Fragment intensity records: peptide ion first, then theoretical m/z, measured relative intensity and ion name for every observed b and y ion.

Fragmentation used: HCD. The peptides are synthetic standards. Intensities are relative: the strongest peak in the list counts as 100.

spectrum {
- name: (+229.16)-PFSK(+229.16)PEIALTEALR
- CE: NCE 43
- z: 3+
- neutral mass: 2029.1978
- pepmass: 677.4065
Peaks
"175.119","100" y1
"288.203","8" y2
"327.223","3" b1
"359.240","44" y3
"459.794","37" b4(2+)
"474.291","18" b2
"488.283","7" y4
"508.321","3" b5(2+)
"561.323","16" b3
"572.842","58" b6(2+)
"589.330","10" y5
"629.384","31" b7(2+)
"664.903","52" b8(2+)
"702.414","9" y6
"721.445","21" b9(2+)
"735.448","8" y11(2+)
"771.968","9" b10(2+)
"773.452","17" y7
"778.964","9" y12(2+)
"836.490","12" b11(2+)
"852.498","4" y13(2+)
"872.008","3" b12(2+)
"886.536","15" y8
"918.581","3" b4
"928.550","6" b13(2+)
"1015.578","4" y9
"1112.631","48" y10
"1144.677","2" b6
}

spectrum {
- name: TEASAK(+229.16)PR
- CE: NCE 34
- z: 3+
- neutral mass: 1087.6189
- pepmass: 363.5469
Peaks
"175.119","26" y1
"231.098","20" b2
"272.172","24" y2
"315.218","4" y3(2+)
"350.737","10" y4(2+)
"394.253","35" y5(2+)
"429.772","100" y6(2+)
"494.293","17" y7(2+)
"787.499","3" y5
}

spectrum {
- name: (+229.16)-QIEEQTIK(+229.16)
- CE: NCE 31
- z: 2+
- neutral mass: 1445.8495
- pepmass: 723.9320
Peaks
"358.229","100" b1
"376.276","86" y1
"471.313","63" b2
"489.360","30" y2
"590.407","28" y3
"600.355","47" b3
"718.466","34" y4
"729.398","37" b4
"847.509","41" y5
"857.457","29" b5
"958.504","43" b6
"976.551","61" y6
"1071.588","34" b7
"1089.635","75" y7
}

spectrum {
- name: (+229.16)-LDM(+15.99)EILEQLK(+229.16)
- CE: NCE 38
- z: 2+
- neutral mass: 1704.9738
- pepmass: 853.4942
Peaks
"343.254","40" b1
"376.276","83" y1
"458.281","100" b2
"489.360","39" y2
"605.317","4" b3
"617.418","40" y3
"734.359","14" b4
"746.461","30" y4
"847.443","13" b5
"859.545","37" y5
"960.527","6" b6
"972.629","15" y6
"1089.570","8" b7
"1101.672","9" y7
"1217.629","6" b8
"1248.707","3" y8
"1330.713","3" b9
"1363.734","2" y9
}

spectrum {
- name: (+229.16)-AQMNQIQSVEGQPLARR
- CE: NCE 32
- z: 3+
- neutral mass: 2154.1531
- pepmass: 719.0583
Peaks
"175.119","47" y1
"301.207","20" b1
"306.701","30" y5(2+)
"370.730","3" y6(2+)
"399.241","100" y7(2+)
"402.257","4" y3
"429.266","27" b2
"463.762","9" y8(2+)
"513.296","8" y9(2+)
"556.812","26" y10(2+)
"560.306","18" b3
"620.841","9" y11(2+)
"674.349","28" b4
"677.383","7" y12(2+)
"802.408","75" b5
"863.954","8" y15(2+)
"915.492","31" b6
"926.517","9" y8
"927.984","16" y16(2+)
"991.028","24" b16(2+)
"1043.551","11" b7
"1130.583","6" b8
"1229.651","4" b9
"1358.694","10" b10
}

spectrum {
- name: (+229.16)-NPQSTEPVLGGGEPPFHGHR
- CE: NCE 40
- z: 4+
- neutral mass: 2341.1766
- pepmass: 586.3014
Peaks
"175.119","57" y1
"253.633","8" y4(2+)
"312.178","6" y2
"327.167","6" y5(2+)
"344.213","95" b1
"369.199","29" y3
"375.693","27" y6(2+)
"424.220","99" y7(2+)
"441.266","8" b2
"506.258","27" y4
"545.763","3" y10(2+)
"569.324","42" b3
"574.273","10" y11(2+)
"630.815","6" y12(2+)
"653.327","18" y5
"656.357","30" b4
"723.362","3" b19(3+)
"750.379","54" y6
"757.404","23" b5
"847.432","100" y7
"886.447","57" b6
"887.437","22" y17(2+)
"976.475","3" y8
"1033.496","5" y9
"1082.568","5" b8
"1090.518","4" y10
"1147.539","21" y11
"1260.623","12" y12
}

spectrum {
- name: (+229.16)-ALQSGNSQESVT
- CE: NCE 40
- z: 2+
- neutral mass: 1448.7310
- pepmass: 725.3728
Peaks
"120.066","4" y1
"219.134","6" y2
"301.207","41" b1
"414.291","71" b2
"542.350","100" b3
"629.382","41" b4
"686.403","49" b5
"800.446","55" b6
"887.478","22" b7
"1015.537","8" b8
"1144.580","4" b9
"1231.612","1" b10
}

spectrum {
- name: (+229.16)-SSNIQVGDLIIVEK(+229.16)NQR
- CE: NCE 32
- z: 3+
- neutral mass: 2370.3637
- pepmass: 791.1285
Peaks
"175.119","26" y1
"303.178","8" y2
"317.202","17" b1
"387.743","21" y4(2+)
"404.234","16" b2
"417.220","10" y3
"452.264","5" y5(2+)
"501.798","10" y6(2+)
"518.277","100" b3
"558.340","17" y7(2+)
"614.882","11" y8(2+)
"631.361","71" b4
"671.424","41" y9(2+)
"728.938","3" y10(2+)
"757.449","19" y11(2+)
"759.420","96" b5
"774.478","21" y4
"806.983","8" y12(2+)
"858.488","25" b6
"871.012","8" y13(2+)
"903.521","24" y5
"915.510","7" b7
"927.554","5" y14(2+)
"984.576","3" y15(2+)
"1002.589","46" y6
"1028.092","3" y16(2+)
"1030.537","100" b8
"1099.133","15" b16(2+)
"1115.673","63" y7
"1143.621","30" b9
"1228.757","28" y8
"1256.705","14" b10
"1341.842","15" y9
"1369.789","3" b11
"1456.869","9" y10
"1513.890","26" y11
"1612.958","13" y12
"1741.017","5" y13
}

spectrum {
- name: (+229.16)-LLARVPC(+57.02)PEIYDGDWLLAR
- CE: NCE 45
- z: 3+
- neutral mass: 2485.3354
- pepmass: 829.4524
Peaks
"175.119","77" y1
"246.156","14" y2
"343.254","51" b1
"359.240","10" y3
"391.776","2" b5(2+)
"440.303","3" b6(2+)
"456.338","46" b2
"472.324","8" y4
"520.318","10" b7(2+)
"527.375","31" b3
"568.844","3" b8(2+)
"633.366","44" b9(2+)
"658.404","100" y5
"683.477","11" b4
"689.908","11" b10(2+)
"771.439","4" b11(2+)
"773.430","4" y6
"782.545","3" b5
"828.953","16" b12(2+)
"830.452","57" y7
"914.977","25" b14(2+)
"945.479","10" y8
"1039.628","4" b7
"1108.542","18" y9
"1221.626","11" y10
"1265.724","10" b9
"1447.722","7" y12
"1656.898","3" b12
"1704.805","5" y14
"1828.947","3" b14
}

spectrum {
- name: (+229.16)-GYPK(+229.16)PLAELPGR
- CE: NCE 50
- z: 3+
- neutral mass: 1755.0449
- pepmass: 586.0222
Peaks
"175.119","74" y1
"232.140","14" y2
"287.192","100" b1
"329.193","65" y3
"442.277","56" y4
"450.255","84" b2
"452.786","58" b4(2+)
"501.313","4" b5(2+)
"547.308","5" b3
"557.855","26" b6(2+)
"571.320","6" y5
"593.373","12" b7(2+)
"605.379","2" y9(2+)
"642.357","16" y6
"653.906","2" y10(2+)
"657.895","7" b8(2+)
"755.441","10" y7
"852.494","46" y8
"904.566","3" b4
"1001.618","2" b5
}

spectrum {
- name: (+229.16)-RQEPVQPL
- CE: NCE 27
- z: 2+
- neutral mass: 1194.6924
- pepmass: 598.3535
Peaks
"229.155","70" y2
"357.213","4" y3
"386.271","2" b1
"420.250","5" b5(2+)
"484.280","100" b6(2+)
"514.330","2" b2
"532.806","14" b7(2+)
"553.334","9" y5
"643.372","15" b3
"839.494","10" b5
"967.552","46" b6
}